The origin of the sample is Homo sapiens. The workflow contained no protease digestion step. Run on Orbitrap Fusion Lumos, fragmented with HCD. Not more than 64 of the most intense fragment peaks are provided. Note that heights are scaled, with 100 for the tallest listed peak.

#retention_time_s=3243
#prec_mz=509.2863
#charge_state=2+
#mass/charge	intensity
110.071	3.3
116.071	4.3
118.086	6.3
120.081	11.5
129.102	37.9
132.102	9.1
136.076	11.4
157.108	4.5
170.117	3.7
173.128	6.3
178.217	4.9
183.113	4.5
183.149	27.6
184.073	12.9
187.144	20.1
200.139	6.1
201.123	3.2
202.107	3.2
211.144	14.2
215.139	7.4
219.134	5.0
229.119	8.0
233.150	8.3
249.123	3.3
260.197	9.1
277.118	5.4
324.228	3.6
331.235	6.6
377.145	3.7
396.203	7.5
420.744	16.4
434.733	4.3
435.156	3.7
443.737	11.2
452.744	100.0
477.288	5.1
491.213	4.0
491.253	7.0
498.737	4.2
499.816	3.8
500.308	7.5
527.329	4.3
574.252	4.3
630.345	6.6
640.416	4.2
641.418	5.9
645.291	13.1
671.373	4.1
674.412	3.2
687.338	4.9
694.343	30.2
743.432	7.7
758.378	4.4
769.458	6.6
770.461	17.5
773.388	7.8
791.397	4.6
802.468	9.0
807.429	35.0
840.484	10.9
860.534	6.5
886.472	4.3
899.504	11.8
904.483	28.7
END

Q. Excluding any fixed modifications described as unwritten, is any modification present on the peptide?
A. Yes, the peptide has oxidation on M5.

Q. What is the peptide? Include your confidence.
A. LPLSM[Oxidation]EAKI, probability 0.99

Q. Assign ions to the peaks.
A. y1 132.10 | int LS-CO 173.13 | int LS-H2O 183.11 | a2 183.15 | int AK 200.14 | int LS 201.12 | b2 211.14 | y2 260.20 | b3 324.23 | y3 331.24 | y8-CH4SO++ 420.74 | b8-H2O++ 434.73 | int SM[Oxidation]EA 435.16 | b8++ 443.74 | y8++ 452.74 | p-CH4SO++ 477.29 | int PLSM[Oxidation]E 574.25 | y6-CH4SO 630.35 | int PLSM[Oxidation]EA 645.29 | b6 687.34 | y6 694.34 | y7-CH4SO 743.43 | b7 758.38 | y7 807.43 | y8-CH4SO 840.48 | b8 886.47 | y8 904.48

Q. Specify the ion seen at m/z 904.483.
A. At m/z 904.483 the ion is y8, which denotes the last 8 residues (PLSMEAKI), charge 1+.

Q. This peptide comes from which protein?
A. Ras-responsive element-binding protein 1 (RREB1, Q92766), residues 606 to 614.